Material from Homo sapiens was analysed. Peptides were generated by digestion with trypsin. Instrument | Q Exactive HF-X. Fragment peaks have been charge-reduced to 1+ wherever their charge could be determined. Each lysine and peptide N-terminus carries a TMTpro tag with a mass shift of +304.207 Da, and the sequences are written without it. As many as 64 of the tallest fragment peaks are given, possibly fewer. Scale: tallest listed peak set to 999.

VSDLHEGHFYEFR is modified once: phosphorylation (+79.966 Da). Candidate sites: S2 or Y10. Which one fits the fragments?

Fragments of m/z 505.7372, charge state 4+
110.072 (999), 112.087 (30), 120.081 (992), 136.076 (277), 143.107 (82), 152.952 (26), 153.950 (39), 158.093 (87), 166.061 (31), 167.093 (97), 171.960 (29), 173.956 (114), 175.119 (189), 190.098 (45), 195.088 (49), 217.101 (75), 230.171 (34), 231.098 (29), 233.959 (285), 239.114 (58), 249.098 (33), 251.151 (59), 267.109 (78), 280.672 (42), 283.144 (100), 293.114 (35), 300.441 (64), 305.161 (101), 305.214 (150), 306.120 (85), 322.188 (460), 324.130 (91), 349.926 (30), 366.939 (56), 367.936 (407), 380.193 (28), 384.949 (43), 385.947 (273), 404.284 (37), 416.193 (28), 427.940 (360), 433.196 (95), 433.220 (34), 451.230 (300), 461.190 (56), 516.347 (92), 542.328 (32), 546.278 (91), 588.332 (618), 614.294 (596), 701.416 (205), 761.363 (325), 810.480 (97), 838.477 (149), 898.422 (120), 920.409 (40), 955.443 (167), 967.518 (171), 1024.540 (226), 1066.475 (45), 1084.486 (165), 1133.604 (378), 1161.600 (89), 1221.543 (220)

For y4 at 614.294, y5 at 761.363 and y9 at 1221.543, S2 gives a match and placement on Y10 gives none. Assigned site S2: VS(ph)DLHEGHFYEFR.

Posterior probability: 0.99
Peak annotations:
110.072: Imm-H
112.087: Imm-R-NH3
120.081: Imm-F
136.076: Imm-Y
158.093: y1-NH3
167.093: int GH-CO
175.119: y1
195.088: int GH
239.114: int HE-CO
249.098: int HE-H2O
251.151: int LH
267.109: int HE
293.114: int YE
305.161: y2-NH3
305.214: whole tag
306.120: int HEG-H2O
322.188: y2
324.130: int HEG
380.193: int LHE
404.284: b1
433.220: y3-H2O
451.230: y3
461.190: int HEGH
588.332: b3-H3PO4
614.294: y4
701.416: b4-H3PO4
761.363: y5
838.477: b5-H3PO4
898.422: y6
955.443: y7
967.518: b6-H3PO4
1024.540: b7-H3PO4
1066.475: y8-H2O
1084.486: y8
1161.600: b8-H3PO4
1221.543: y9